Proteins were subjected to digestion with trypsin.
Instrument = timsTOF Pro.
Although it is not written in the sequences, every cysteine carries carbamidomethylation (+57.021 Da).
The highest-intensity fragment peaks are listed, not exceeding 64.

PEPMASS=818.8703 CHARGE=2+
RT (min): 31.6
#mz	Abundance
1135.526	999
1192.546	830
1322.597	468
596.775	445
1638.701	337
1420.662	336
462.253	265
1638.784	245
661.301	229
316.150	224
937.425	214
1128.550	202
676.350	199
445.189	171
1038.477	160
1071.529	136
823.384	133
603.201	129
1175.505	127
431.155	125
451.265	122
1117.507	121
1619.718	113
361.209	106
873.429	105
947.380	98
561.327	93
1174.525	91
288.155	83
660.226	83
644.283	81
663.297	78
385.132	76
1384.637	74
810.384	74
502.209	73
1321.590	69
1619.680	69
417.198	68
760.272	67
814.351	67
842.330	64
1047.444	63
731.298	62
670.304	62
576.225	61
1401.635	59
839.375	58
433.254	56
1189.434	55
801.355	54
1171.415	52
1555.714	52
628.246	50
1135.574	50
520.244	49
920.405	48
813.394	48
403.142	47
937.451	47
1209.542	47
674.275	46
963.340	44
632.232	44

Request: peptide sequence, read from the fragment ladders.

The 2+ precursor ion, m/z 818.8703, has neutral mass 1635.726 Da.

y series, C-terminal residue first, counted from water plus a proton (19.018):
y 361.209: +342.191 = a mass that would fit R + W
y 462.253: +101.044 = T
y 561.327: +99.074 = V
y 676.350: +115.023 = D
y 823.384: +147.034 = M(+15.99)
y 937.425: +114.041 = N
y 1038.477: +101.052 = T
y 1135.526: +97.049 = P
y 1192.546: +57.020 = G
y 1321.590: +129.044 = E
y 1420.662: +99.072 = V
From the last y ion to the whole peptide (MH+): 216.07 = a mass that would fit D + T, or E + S

Beginning at a proton (1.007), read the b ions from the N-terminus:
b 316.150: +315.143 = unidentified residues
b 445.189: +129.039 = E
b 502.209: +57.020 = G
b 814.351: +312.142 = unidentified residues

The steps fix {216.07}VEGPTNM[Oxidation]DVT{342.191}, where a mass stands for residues that they leave open.

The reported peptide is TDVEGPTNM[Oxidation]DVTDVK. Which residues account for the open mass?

TD weighs 216.075, for the gap of 216.07.
DVK weighs 342.190, for the gap of 342.191.
Whole peptide: calculated 1635.730 Da, measured 1635.726.

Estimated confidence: 0.99
Fragment annotation: [(288.155, "a3"), (316.150, "b3"), (361.209, "y3"), (417.198, "a4"), (445.189, "b4"), (462.253, "y4"), (502.209, "b5"), (561.327, "y5"), (596.775, "y11^2+"), (661.301, "y12^2+"), (674.275, "internal-PTNM[Oxidation]DV"), (676.350, "y6"), (814.351, "b8"), (823.384, "y7"), (873.429, "y8-64"), (920.405, "y8-17"), (937.425, "y8"), (1038.477, "y9"), (1071.529, "y10-64"), (1117.507, "y10-18"), (1128.550, "y11-64"), (1135.526, "y10"), (1174.525, "y11-18"), (1175.505, "b11"), (1192.546, "y11"), (1321.590, "y12"), (1420.662, "y13")]